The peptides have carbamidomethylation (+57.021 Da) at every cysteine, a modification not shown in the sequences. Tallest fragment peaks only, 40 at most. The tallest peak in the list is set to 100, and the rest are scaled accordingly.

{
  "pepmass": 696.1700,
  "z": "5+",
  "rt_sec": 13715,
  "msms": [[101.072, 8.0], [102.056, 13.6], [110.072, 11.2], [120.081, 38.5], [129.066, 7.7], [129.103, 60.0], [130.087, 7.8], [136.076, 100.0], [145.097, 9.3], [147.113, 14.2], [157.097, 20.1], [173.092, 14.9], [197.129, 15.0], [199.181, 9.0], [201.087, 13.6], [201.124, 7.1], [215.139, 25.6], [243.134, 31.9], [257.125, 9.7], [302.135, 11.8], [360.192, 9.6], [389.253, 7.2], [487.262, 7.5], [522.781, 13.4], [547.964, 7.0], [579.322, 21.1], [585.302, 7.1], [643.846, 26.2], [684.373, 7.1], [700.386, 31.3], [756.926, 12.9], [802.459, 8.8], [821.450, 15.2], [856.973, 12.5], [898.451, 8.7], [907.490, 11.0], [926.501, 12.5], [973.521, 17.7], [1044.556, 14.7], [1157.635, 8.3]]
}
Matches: {"IGVGAPVYM[+15.9949]AAVLEYLTAEILELAGNAARDNKK": "probable, 90%"}
Formula: C155H254N40O48S | Monoisotopic mass: 3475.8385 Da | Precursor mass error: -7.1 ppm | Species: Homo sapiens | Stretches of unproven order: I1-L16, G25-N26, A27-D30, N31-K32
Fragment ions: 147.11 y1, 389.25 y3, 802.46 y7, 973.52 y9, 487.26 y9 2+, 1044.56 y10, 522.78 y10 2+, 1157.64 y11, 579.32 y11 2+, 643.85 y12 2+, 700.39 y13 2+, 756.93 y14 2+, 821.45 y15 2+, 547.96 y15 3+, 856.97 y16 2+, 907.49 y17 2+, 129.10 y1-H2O, 130.09 y1-NH3, 101.07 int(GA-CO), 129.07 int(GA), 145.10 int(TA-CO), 157.10 int(GV), 173.09 int(TA), 197.13 int(PV), 201.09 int(AE), 215.14 int(LT), 243.13 int(LE), 257.13 int(NAA), 302.14 int(TAE), 360.19 int(PVY), 102.06 immonium E, 136.08 immonium Y

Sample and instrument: Sample organism: Homo sapiens. Sample details: material: peripheral blood mononuclear cells; treatment: inflammatory stimulation plus dexamethasone; extract: nuclear proteins; method: Q Exactive LC-MS/MS. Digested with trypsin. Fragmentation technique: HCD.